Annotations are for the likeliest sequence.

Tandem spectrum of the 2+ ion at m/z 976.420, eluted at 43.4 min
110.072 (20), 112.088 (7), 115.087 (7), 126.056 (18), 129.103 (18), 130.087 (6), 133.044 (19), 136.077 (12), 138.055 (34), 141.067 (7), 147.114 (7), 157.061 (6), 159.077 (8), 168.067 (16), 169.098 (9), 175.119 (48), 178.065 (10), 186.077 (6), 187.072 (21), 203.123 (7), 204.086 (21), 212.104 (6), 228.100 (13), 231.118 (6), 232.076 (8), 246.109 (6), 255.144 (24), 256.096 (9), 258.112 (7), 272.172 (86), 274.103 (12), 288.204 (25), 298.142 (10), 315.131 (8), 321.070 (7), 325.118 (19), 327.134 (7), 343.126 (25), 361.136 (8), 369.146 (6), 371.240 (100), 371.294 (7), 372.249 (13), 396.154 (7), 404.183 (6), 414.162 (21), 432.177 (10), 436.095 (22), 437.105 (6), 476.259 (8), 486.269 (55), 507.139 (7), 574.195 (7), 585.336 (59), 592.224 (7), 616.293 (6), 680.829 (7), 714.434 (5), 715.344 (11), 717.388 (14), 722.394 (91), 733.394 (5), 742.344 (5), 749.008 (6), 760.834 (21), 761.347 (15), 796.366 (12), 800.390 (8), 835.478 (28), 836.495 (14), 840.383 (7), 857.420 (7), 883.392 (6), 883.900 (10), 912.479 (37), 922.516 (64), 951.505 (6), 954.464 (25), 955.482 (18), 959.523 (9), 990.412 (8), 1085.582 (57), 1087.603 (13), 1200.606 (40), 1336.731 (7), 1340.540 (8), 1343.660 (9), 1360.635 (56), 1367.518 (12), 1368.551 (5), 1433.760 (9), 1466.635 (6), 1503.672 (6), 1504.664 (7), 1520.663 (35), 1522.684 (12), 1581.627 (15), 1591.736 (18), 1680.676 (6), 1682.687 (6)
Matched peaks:
  110.072 imm. H
  112.088 imm. R-NH3
  133.044 imm. C(cam)
  136.077 imm. Y
  159.077 a2
  175.119 y1
  187.072 b2
  232.076 internal AC(cam)
  246.109 a3
  255.144 y2-NH3
  256.096 b3-H2O
  272.172 y2
  274.103 b3
  321.070 internal C(cam)C(cam)
  343.126 b4-H2O
  361.136 b4
  371.240 y3
  414.162 b5-H2O
  432.177 b5
  436.095 internal C(cam)C(cam)D
  486.269 y4
  574.195 b6-H2O
  585.336 y5
  680.829 y11 2+
  722.394 y6
  760.834 y12 2+
  796.366 y13 2+
  835.478 y7
  883.392 y15 2+
  883.900 y15 2+ isotope
  922.516 y8
  1085.582 y9
  1200.606 y10
  1360.635 y11
  1367.518 b12
  1520.663 y12
  1680.676 b15
Sequence: ADSSAC(cam)C(cam)DYSLHVDVPR, probability 0.99
Modified residues: carbamidomethylation on C6 and carbamidomethylation on C7; Monoisotopic mass: 1950.8200 Da; Matched intensity: 61%; Backbone bonds with an ion: 15 of 16; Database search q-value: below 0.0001; Source protein: Dihydropyrimidinase like 4 (DPYSL4, G1TQI2); Location: 114-130; Protein's organism: Oryctolagus cuniculus; Stretches of unproven order: A1-D2

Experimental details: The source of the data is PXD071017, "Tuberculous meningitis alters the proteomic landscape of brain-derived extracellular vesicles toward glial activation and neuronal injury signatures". The analysed material came from Oryctolagus cuniculus. Sample details: material: brain-derived extracellular vesicles. Proteins were proteolysed with trypsin. Analysis was carried out on Orbitrap Exploris 240.